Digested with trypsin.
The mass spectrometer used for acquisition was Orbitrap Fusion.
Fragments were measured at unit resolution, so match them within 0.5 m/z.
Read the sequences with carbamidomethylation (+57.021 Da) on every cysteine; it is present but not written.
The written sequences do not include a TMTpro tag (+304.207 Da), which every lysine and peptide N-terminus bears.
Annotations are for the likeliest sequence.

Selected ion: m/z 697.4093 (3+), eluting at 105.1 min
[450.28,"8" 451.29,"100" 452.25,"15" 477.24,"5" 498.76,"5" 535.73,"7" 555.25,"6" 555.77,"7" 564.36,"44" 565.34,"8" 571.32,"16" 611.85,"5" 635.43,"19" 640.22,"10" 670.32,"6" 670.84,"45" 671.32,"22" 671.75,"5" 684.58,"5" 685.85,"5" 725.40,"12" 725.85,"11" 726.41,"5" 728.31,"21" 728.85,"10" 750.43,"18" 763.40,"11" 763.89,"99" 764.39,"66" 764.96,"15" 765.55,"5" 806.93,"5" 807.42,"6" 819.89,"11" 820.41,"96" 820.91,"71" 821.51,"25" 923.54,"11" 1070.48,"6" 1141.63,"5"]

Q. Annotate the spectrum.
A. 451.29 y_1 | 564.36 y_2 | 635.43 y_3 | 750.43 y_4 | 821.51 y_5 | 923.54 b_6 | 1070.48 b_7 | 535.73 b_7²⁺ | 1141.63 b_8 | 571.32 b_8²⁺ | 670.84 b_10²⁺ | 728.31 b_11²⁺ | 763.89 b_12²⁺ | 820.41 b_13²⁺ | 452.25 y_1+i | 565.34 y_2+i

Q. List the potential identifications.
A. IGALTYFAQADALK
P(correct): 0.99

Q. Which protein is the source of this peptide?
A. Long-chain-fatty-acid--CoA ligase ACSBG2 (ACSBG2, F6YKP9), residues 259 to 272 (shared; other genes: 1).

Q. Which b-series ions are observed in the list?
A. b6, b7, b8, b10, b11, b12 and b13.